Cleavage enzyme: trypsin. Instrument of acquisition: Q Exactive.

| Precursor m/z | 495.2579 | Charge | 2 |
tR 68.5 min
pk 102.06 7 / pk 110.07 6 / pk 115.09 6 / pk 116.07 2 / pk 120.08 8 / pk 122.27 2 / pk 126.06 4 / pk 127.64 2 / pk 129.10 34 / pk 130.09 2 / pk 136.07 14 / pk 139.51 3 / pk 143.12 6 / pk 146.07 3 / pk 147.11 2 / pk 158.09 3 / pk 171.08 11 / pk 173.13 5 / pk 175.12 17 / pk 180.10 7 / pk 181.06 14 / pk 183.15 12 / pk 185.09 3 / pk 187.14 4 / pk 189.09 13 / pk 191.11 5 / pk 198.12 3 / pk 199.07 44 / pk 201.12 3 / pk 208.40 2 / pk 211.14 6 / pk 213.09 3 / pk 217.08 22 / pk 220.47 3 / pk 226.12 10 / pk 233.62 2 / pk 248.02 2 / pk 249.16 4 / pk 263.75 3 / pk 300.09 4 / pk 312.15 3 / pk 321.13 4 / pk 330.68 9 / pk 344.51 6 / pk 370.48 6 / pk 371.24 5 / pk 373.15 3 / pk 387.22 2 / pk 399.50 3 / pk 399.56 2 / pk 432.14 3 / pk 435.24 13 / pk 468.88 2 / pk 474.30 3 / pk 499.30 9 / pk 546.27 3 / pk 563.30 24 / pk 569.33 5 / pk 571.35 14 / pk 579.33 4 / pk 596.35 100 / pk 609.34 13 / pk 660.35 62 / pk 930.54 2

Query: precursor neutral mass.
In daltons, 988.501, from (m/z − 1.00728) × 2.

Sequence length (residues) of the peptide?
It has 8 residues.

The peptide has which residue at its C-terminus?
Residue: arginine (R).

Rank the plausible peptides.
ESLPQM(ox)LR 99%

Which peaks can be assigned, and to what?
596.35 is y5-CH4SO | 660.35 is y5 | 199.07 is b2-H2O | 563.30 is y4 | 217.08 is b2 | 175.12 is y1 | 435.24 is y3 | 189.09 is a2 | 499.30 is y4-CH4SO | 330.68 is y5++ | 102.06 is a1 | 371.24 is y3-CH4SO | 373.15 is int(PQM(ox)) | 158.09 is y1-NH3 | 312.15 is b3-H2O | 546.27 is y4-NH3 | 387.22 is y6++

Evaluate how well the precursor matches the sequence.
m/z (calc) = 495.2579; error = +0.1 ppm.

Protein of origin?
Glycerol-3-phosphate acyltransferase (plsB, P58130, Escherichia coli), residues 447 to 454.